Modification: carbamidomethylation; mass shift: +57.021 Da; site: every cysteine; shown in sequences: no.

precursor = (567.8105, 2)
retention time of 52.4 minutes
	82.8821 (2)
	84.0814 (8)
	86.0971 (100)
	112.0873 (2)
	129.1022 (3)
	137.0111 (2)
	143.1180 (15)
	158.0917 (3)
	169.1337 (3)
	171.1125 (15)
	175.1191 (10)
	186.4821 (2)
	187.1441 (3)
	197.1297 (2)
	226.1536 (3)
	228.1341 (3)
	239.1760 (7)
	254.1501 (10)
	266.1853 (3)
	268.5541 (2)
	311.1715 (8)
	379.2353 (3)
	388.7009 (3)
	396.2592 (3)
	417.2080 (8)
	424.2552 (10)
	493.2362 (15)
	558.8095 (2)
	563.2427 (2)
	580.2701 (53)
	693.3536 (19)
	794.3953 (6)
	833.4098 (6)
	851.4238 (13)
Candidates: {"LGLGTISGSSSR": "secure, 99%"}
Modified residues: none; Formula: C46H83N15O18; Matched intensity: 82%; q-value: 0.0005; From protein: SET binding factor 2 (Sbf2, A0A8I6A009); Residues: 1119-1130; Organism: Rattus norvegicus; Neutral mass: 1133.606 Da; Residues whose order the peaks leave open: L1-G2, G8-S11
What each peak is:
86.0971  imm L/I
580.2701  y6
693.3536  y7
171.1125  b2
493.2362  y5
143.1180  a2
851.4238  y9
424.2552  b5-H2O
175.1191  y1
417.2080  y9-H2O++
794.3953  y8
833.4098  y9-H2O
266.1853  b3-H2O
158.0917  y1-NH3
388.7009  y8-H2O++
228.1341  int. GLG
563.2427  y6-NH3
558.8095  parent-H2O++
112.0873  imm R-NH3

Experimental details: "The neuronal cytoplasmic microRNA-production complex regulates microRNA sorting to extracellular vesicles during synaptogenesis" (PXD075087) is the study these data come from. Taxon: Rattus norvegicus. Recorded for this sample: material: primary embryonic neurons; time: 7 days in vitro; treatment: TRBP antibody immunoprecipitation. Peptides were generated by digestion with trypsin. The spectra were recorded on Q Exactive Plus.